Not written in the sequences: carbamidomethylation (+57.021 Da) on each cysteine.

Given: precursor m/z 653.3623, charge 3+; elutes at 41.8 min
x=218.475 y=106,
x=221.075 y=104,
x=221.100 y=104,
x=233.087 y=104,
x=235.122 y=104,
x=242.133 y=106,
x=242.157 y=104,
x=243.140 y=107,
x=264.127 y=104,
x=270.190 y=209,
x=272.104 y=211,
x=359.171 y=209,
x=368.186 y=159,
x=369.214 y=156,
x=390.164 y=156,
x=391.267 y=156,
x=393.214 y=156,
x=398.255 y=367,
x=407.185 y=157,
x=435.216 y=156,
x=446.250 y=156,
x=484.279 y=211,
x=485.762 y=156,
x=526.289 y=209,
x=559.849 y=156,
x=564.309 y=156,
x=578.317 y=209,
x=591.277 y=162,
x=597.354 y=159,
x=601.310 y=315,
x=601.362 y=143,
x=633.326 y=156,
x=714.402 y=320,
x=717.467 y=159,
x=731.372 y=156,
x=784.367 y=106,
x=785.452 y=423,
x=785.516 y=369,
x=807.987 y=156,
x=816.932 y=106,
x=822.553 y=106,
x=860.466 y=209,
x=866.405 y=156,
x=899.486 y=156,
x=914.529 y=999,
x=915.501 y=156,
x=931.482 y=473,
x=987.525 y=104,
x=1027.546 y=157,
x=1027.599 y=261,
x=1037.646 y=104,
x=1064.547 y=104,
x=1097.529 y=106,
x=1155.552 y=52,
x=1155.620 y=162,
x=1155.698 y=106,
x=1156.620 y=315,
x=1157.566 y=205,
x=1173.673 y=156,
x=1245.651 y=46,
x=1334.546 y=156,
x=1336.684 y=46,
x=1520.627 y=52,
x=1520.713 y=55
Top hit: YDGVVGVLGAIEAINALQR - good, 90%
Mods: none
Calculated mass: 1957.0633 Da
Bonds covered: 8 of 18
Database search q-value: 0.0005
Protein: Ureidoglycolate hydrolase (COLO4_15798, A0A1R3JL09)
Species: Corchorus olitorius
Neutral mass: 1957.065 Da
Order taken from the database: Y1-G6, V7-L8, N15-R19
Ions assigned: 601.362 y5+, 714.402 y6+ +I, 785.452 y7+ +A, 914.529 y8+ +E, 1027.599 y9+ +I, 1155.620 y11+ +GA, 578.317 y11++, 591.277 b6+, 860.466 b9+ +VLG, 931.482 b10+ +A, 398.255 y3-H2O+

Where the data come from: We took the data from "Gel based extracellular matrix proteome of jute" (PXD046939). The sample analysed here came from Corchorus olitorius. The study builds a reference extracellular matrix (cell wall) proteome of jute seedlings, the stem-rot-susceptible cultivar O-4. The ECM fraction was purified by mechanical disruption and CaCl2 extraction, checked for purity against crude extract and supernatants on 1-D gels, and gel bands of the enriched fraction were identified by LC-MS/MS in three biological replicates. Recorded for this sample: strain: O-4; material: seedling. For digestion, trypsin was used. The data come from TripleTOF 6600.